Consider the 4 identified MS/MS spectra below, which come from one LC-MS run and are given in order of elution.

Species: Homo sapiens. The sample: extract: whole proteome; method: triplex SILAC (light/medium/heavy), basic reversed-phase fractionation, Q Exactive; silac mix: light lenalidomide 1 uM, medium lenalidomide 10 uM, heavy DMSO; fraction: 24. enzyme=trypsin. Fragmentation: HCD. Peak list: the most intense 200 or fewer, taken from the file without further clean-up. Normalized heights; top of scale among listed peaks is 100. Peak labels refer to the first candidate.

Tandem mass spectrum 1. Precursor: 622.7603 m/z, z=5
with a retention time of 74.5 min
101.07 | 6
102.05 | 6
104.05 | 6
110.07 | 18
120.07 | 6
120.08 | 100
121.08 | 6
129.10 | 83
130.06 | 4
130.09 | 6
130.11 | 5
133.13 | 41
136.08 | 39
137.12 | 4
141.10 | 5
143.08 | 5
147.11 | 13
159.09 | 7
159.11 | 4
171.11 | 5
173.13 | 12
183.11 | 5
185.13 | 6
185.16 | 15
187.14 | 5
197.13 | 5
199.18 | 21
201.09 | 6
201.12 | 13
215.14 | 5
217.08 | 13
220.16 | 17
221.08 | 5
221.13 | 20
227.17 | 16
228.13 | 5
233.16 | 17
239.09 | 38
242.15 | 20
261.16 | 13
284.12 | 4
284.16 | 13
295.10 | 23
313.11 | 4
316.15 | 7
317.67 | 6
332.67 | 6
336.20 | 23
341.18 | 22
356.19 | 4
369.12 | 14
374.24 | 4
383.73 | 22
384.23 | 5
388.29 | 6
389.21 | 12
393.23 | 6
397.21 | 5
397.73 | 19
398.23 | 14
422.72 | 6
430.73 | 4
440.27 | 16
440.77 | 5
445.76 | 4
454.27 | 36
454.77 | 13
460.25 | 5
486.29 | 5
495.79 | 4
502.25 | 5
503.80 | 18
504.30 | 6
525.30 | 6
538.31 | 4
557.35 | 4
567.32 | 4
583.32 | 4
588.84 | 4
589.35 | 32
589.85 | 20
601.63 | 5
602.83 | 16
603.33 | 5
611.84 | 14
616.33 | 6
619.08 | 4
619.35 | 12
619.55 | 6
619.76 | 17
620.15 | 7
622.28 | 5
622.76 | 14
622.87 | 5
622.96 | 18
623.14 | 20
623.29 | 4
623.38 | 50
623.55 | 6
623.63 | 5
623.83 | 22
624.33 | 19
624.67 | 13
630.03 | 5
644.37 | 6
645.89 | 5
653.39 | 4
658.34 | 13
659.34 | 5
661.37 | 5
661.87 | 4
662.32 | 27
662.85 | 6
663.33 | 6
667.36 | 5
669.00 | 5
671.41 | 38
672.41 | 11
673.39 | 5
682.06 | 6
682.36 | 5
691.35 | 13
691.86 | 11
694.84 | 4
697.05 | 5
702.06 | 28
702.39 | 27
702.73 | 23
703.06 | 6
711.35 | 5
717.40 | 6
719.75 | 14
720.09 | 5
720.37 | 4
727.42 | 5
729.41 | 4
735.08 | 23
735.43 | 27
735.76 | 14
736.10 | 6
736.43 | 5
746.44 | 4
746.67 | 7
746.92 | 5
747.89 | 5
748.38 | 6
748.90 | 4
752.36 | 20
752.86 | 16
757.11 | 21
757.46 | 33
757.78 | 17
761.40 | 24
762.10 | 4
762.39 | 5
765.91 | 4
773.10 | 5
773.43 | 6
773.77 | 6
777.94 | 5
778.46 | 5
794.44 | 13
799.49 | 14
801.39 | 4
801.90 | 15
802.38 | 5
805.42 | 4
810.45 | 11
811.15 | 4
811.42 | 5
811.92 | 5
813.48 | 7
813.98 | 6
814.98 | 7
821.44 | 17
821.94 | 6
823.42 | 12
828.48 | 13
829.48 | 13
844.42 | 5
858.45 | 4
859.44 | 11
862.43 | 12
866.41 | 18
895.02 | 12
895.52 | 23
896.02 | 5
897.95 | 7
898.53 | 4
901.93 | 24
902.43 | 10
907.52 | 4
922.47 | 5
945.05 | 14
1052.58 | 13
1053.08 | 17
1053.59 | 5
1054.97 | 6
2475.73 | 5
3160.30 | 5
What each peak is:
imm(F): 120.08
y(1)-H2O: 129.10
imm(Y): 136.08
y(6): 671.41
b(8) 2+: 454.27
y(18) 3+: 702.06
y(18) 3+ isotope: 702.39
y(18) 3+ 2nd isotope: 702.73
y(6) 2+: 336.20
y(19) 3+: 735.08
y(15) 2+ isotope: 895.52
b(6) 2+: 341.18
b(7) 2+: 397.73
imm(H): 110.07
precursor 5+ isotope: 622.96
b(9) 2+: 503.80
precursor-NH3 5+ 2nd isotope: 619.76
y(18) 2+ isotope: 1053.08
b(11)-H2O 2+: 602.83
b(7) 2+ isotope: 398.23
b(11) 2+: 611.84
precursor 5+: 622.76
y(7): 799.49
b(5) 2+: 284.16
y(1): 147.11
y(18) 2+: 1052.58
b(8) 2+ isotope: 454.77
b(7): 794.44
b(7)-NH3 2+: 389.21
precursor-NH3 5+: 619.35
y(15) 2+: 895.02
y(6) isotope: 672.41
internal-VSE: 316.15
y(14) 2+: 813.48
precursor-NH3 5+ isotope: 619.55
y(14) 2+ isotope: 813.98
b(9) 2+ isotope: 504.30
imm(Q): 101.07
b(6)-NH3 2+: 332.67
y(3): 388.29
imm(F) isotope: 121.08
imm(E): 102.05
internal-PADLK: 525.30
y(18) 3+ 3rd isotope: 703.06
y(1)-NH3: 130.09
y(18) 2+ 2nd isotope: 1053.59
y(15) 2+ 2nd isotope: 896.02
y(4)-NH3: 486.29
b(12) 2+: 661.37
internal-PADL: 397.21
b(11)-H2O 2+ isotope: 603.33
y(16) 3+: 630.03
y(1)-H2O isotope: 130.11
internal-NQL: 356.19
b(12) 2+ isotope: 661.87
b(8): 907.52
y(6)-H2O: 653.39
b(5): 567.32
b(8)-NH3 2+: 445.76
internal-PAD: 284.12
b(10)-H2O 2+: 538.31
Top candidate: KTLSHNLLVSEVYNQLKFPVKPADLKK (probable)
Protein's organism: Homo sapiens

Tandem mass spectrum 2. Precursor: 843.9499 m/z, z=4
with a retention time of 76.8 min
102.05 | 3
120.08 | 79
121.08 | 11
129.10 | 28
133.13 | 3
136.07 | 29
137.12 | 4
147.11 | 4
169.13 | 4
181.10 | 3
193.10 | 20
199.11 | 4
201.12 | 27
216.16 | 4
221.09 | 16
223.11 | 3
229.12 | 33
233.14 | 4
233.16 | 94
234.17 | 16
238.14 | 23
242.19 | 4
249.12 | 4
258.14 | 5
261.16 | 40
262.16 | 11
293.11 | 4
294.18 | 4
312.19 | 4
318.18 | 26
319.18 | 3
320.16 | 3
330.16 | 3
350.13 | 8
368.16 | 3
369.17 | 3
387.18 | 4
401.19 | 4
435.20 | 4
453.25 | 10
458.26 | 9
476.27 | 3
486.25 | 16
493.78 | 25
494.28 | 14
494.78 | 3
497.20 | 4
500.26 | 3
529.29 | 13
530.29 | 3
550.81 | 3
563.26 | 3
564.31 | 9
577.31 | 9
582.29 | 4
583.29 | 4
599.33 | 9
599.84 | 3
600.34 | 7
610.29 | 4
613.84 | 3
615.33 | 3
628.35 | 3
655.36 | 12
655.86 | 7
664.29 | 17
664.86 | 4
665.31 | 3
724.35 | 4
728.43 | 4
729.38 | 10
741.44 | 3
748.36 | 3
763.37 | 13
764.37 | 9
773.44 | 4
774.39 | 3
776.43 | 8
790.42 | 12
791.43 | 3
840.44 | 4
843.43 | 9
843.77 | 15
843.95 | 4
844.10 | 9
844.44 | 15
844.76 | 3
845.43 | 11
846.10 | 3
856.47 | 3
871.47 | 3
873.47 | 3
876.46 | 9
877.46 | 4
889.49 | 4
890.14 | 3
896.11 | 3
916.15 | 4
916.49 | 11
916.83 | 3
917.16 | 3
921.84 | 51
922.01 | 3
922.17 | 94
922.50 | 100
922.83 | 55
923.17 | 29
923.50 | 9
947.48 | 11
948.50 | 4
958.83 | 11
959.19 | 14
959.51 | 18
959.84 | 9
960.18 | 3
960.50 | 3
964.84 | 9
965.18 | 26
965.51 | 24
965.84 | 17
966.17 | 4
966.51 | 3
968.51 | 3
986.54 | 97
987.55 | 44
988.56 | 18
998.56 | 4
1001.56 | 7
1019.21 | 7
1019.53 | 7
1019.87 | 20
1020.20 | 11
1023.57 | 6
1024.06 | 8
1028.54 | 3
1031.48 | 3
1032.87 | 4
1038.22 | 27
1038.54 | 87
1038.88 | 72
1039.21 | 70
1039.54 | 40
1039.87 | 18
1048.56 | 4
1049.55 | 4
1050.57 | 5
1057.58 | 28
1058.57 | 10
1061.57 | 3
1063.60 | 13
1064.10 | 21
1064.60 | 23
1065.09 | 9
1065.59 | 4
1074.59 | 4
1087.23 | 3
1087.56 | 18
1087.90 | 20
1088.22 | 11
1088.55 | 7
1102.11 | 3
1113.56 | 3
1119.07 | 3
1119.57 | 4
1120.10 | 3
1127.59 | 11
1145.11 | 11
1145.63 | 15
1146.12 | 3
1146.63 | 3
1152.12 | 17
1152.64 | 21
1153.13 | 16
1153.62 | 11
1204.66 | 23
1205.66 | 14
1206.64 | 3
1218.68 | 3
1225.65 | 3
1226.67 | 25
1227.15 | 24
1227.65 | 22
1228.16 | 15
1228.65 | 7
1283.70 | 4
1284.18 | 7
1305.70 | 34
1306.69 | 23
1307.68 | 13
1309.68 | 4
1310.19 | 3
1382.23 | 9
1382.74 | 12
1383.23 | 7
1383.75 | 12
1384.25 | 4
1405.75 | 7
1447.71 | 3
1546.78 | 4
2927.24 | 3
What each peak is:
y(23) 3+ 2nd isotope: 922.50
y(23) 3+ isotope: 922.17
a(2): 233.16
y(26) 3+ isotope: 1038.54
imm(F): 120.08
y(26) 3+ 2nd isotope: 1038.88
y(26) 3+ 3rd isotope: 1039.21
y(23) 3+ 3rd isotope: 922.83
y(23) 3+: 921.84
b(2): 261.16
b(22) 2+: 1305.70
imm(Y): 136.07
y(1)-H2O: 129.10
y(26) 3+: 1038.22
b(3): 318.18
y(20) 2+: 1226.67
y(18) 2+ 2nd isotope: 1064.60
b(20)-H2O 2+: 1204.66
y(18) 2+ isotope: 1064.10
y(5): 664.29
a(2) isotope: 234.17
y(6): 763.37
y(18) 2+: 1063.60
y(19) 2+: 1145.11
b(2) isotope: 262.16
y(8): 947.48
imm(F) isotope: 121.08
y(24) 3+: 964.84
y(7): 876.46
y(23) 2+: 1382.23
internal-GYE: 350.13
b(17)-H2O 2+: 1024.06
y(12): 1405.75
y(25) 3+: 1019.21
y(2)-NH3: 258.14
y(1): 147.11
internal-FGYE: 497.20
b(5): 610.29
y(9): 1048.56
y(22) 3+: 889.49
y(7) isotope: 877.46
y(3): 435.20
internal-PTI-H2O: 294.18
precursor 4+: 843.95
a(5): 582.29
internal-PTI: 312.19
internal-FGY: 368.16
y(27) 3+: 1087.23
y(4): 563.26
b(3) isotope: 319.18
imm(E): 102.05
internal-FTA: 320.16
Top candidate: LFGYEPTIYYPKRPNKPLFTALVTQC(+57.02)QK (secure)
Protein's organism: Homo sapiens

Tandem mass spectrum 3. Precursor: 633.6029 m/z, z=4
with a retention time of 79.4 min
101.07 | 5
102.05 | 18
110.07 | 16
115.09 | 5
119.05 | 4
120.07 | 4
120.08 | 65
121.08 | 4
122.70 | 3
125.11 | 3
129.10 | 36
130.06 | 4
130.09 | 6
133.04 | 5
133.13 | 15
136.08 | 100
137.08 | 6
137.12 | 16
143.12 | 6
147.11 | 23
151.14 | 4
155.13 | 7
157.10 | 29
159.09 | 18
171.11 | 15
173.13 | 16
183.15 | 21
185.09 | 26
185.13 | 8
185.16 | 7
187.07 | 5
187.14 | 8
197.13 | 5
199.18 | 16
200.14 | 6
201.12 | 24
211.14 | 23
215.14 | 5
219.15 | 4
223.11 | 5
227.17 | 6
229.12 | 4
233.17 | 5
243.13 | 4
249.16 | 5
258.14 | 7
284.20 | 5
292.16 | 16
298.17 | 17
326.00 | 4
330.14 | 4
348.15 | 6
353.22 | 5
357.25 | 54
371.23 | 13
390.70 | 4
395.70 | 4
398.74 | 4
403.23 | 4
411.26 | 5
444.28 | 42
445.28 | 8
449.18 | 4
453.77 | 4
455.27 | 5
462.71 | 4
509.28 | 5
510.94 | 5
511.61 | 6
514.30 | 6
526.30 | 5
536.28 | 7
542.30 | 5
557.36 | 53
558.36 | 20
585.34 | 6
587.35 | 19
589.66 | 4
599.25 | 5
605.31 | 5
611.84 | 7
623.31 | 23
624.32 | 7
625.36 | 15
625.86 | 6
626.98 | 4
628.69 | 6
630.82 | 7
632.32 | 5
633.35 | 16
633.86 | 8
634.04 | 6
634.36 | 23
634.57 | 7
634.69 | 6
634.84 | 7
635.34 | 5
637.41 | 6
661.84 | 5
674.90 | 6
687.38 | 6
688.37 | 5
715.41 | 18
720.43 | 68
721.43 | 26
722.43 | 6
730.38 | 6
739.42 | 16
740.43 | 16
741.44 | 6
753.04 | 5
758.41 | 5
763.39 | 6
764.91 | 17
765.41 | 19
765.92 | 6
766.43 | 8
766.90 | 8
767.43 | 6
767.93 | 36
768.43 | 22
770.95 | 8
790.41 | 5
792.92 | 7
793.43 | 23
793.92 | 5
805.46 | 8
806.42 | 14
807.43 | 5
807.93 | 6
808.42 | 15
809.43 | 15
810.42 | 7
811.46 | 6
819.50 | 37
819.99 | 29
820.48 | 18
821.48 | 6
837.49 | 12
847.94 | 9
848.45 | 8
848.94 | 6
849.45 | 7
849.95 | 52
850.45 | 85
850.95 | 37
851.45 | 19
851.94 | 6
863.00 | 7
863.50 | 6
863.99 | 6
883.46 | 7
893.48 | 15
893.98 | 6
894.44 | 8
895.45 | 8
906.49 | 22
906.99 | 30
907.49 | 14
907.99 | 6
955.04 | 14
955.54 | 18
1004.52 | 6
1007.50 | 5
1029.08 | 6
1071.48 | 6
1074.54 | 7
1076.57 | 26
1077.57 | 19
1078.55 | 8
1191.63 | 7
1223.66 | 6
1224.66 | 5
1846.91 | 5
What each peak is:
imm(Y): 136.08
b(16) 2+ isotope: 850.45
y(6): 720.43
imm(F): 120.08
y(3): 357.25
y(5): 557.36
b(16) 2+: 849.95
y(4): 444.28
b(16) 2+ 2nd isotope: 850.95
y(15) 2+: 819.50
y(1)-H2O: 129.10
b(17) 2+ isotope: 906.99
a(2): 157.10
y(6) isotope: 721.43
b(2): 185.09
internal-IS: 201.12
internal-PL: 211.14
y(1): 147.11
b(5): 623.31
b(17) 2+: 906.49
internal-PL-CO: 183.15
y(5) isotope: 558.36
b(16) 2+ 3rd isotope: 851.45
y(18) 2+ isotope: 955.54
internal-SPL: 298.17
internal-IS-CO: 173.13
internal-YK: 292.16
y(18) 2+: 955.04
b(17) 2+ 2nd isotope: 907.49
b(8): 894.44
y(14) 2+: 770.95
y(4) isotope: 445.28
y(16) 2+: 863.00
b(5) isotope: 624.32
y(22) 4+: 611.84
b(11) 2+: 630.82
b(15) 2+: 792.92
y(6) 2nd isotope: 722.43
b(12) 2+: 687.38
b(17) 2+ 3rd isotope: 907.99
y(1)-NH3: 130.09
imm(Y) isotope: 137.08
y(16) 2+ isotope: 863.50
b(3): 348.15
internal-ISPL: 411.26
b(5)-H2O: 605.31
imm(F) isotope: 121.08
b(3)-H2O: 330.14
Top candidate: SPYKFPSSPLRIPGGNIYISPLK (secure)
Protein's organism: Homo sapiens

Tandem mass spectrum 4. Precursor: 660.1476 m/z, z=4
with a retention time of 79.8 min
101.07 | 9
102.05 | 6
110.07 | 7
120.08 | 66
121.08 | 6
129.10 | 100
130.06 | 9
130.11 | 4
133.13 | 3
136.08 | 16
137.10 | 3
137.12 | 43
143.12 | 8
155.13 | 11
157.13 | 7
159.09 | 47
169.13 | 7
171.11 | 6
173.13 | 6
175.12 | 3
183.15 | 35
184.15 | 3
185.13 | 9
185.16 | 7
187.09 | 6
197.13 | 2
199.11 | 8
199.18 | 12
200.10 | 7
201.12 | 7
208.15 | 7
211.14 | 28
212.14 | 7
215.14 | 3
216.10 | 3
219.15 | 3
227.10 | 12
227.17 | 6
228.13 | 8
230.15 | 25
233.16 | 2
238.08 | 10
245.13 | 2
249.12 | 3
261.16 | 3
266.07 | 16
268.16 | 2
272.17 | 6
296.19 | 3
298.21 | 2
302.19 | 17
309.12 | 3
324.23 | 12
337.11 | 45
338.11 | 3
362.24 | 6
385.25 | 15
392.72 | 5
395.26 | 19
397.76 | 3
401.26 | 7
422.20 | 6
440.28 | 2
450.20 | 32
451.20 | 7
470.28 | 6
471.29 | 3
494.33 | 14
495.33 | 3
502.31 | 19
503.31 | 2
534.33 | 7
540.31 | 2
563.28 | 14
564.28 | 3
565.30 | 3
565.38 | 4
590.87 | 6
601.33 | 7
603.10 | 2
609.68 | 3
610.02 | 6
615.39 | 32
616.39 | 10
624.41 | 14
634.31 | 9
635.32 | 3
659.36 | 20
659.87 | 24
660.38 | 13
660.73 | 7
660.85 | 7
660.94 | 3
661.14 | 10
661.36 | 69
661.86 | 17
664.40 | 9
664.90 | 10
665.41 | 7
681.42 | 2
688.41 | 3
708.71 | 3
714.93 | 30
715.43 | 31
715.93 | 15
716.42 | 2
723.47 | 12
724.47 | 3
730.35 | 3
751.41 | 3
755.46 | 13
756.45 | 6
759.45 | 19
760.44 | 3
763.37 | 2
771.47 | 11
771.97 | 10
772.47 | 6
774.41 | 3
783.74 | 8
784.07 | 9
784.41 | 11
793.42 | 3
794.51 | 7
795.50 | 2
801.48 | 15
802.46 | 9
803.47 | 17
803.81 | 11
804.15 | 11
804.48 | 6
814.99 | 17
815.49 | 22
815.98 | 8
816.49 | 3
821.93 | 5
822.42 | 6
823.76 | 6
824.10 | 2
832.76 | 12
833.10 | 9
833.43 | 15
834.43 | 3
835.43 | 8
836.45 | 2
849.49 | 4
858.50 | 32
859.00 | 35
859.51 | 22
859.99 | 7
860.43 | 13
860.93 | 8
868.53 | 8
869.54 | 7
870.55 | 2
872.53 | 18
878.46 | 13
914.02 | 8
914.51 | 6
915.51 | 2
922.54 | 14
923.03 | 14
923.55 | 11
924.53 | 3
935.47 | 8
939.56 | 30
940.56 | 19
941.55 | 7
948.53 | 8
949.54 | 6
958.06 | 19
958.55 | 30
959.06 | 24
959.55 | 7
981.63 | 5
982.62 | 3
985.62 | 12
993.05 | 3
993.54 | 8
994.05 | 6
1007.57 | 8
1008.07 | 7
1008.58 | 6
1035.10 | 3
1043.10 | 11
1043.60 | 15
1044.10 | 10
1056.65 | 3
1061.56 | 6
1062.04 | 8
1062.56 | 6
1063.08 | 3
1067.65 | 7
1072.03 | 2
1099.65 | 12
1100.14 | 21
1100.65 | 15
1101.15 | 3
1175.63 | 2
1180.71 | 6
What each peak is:
imm(F): 120.08
y(15) 2+ isotope: 859.00
y(15) 2+: 858.50
y(12) 2+ isotope: 715.43
y(12) 2+: 714.93
y(8): 939.56
y(17) 2+ isotope: 958.55
b(2): 230.15
y(17) 2+ 2nd isotope: 959.06
y(14) 2+ isotope: 815.49
y(15) 2+ 2nd isotope: 859.51
internal-PIIA: 395.26
y(8) isotope: 940.56
y(17) 2+: 958.06
y(14) 2+: 814.99
y(22) 3+: 803.47
y(19) 2+ isotope: 1043.60
y(3): 385.25
y(12) 2+ 2nd isotope: 715.93
y(16) 2+ isotope: 923.03
b(6): 624.41
y(16) 2+: 922.54
internal-PIIAV: 494.33
y(20) 2+: 1099.65
b(7): 723.47
internal-PII: 324.23
y(22) 3+ isotope: 803.81
y(19) 2+: 1043.10
y(13) 2+: 771.47
y(11) 2+ isotope: 664.90
y(13) 2+ isotope: 771.97
y(19) 2+ 2nd isotope: 1044.10
imm(Q): 101.07
y(11) 2+: 664.40
y(16)-NH3 2+: 914.02
y(18) 2+: 1007.57
y(18) 2+ isotope: 1008.07
y(5): 601.33
y(9): 1067.65
b(2)-H2O: 212.14
y(11) 2+ 2nd isotope: 665.41
y(9) 2+: 534.33
b(8): 794.51
y(13) 2+ 2nd isotope: 772.47
y(10): 1180.71
b(7) 2+: 362.24
y(8) 2+: 470.28
y(2): 272.17
imm(F) isotope: 121.08
y(16)-NH3 2+ isotope: 914.51
y(18) 2+ 2nd isotope: 1008.58
y(10) 2+: 590.87
y(15)-H2O 2+: 849.49
b(7) isotope: 724.47
b(8) 2+: 397.76
internal-PIIAV isotope: 495.33
y(1): 175.12
b(4): 440.28
b(11)-NH3 2+: 540.31
internal-IIA: 298.21
Top candidate: TKPIIAVAQSSLTFIKPLKTDIPR (secure)
Protein's organism: Homo sapiens